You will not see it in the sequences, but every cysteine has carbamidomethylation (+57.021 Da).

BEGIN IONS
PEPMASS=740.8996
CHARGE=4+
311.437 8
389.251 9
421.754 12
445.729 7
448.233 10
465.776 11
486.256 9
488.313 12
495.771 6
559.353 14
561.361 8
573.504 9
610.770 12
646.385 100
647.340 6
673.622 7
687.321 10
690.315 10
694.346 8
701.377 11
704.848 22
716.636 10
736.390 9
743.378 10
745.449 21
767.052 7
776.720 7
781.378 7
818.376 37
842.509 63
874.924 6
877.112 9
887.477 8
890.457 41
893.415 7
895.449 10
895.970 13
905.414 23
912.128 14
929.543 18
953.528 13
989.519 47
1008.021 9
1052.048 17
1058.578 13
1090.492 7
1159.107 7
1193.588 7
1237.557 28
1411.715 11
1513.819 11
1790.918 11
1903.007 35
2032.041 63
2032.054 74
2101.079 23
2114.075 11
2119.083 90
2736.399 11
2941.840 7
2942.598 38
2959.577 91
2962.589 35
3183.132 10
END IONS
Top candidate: KIEDHAISYTNRITFIESPVSAVITR
Match probability: 0.90
Elemental formula: C132H214N36O41
Calculated monoisotopic mass: 2959.5767 Da
Explained intensity: 43%
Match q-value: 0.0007
Measured neutral mass: 2959.569 Da
Order not fixed by the main ion series: K1-D4, H5-A6, I7-F15, I24-R26
Peak annotations: {"389.251": "y3", "421.754": "y8++", "486.256": "b4", "488.313": "y4", "559.353": "y5", "646.385": "y6", "694.346": "b6", "701.377": "y13-H2O++", "736.390": "parent-H2O++++", "745.449": "y7", "842.509": "y8", "895.449": "b15++", "929.543": "y9", "1008.021": "b17-NH3++", "1058.578": "y10", "1411.715": "b12-NH3", "1903.007": "b16", "2032.054": "b17", "2101.079": "b18-H2O", "2119.083": "b18"}

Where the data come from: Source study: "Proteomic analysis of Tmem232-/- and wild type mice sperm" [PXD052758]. The biological source of the sample is Mus musculus. Conditions of this sample: material: sperm from caudal epididymis; time: 8 weeks old; multiplexed genotypes: Tmem232 knockout and wild type. The peptides come from proteins digested with trypsin. Instrument for these spectra: timsTOF Pro. Charge deconvolution was applied to those fragments whose charge was readable.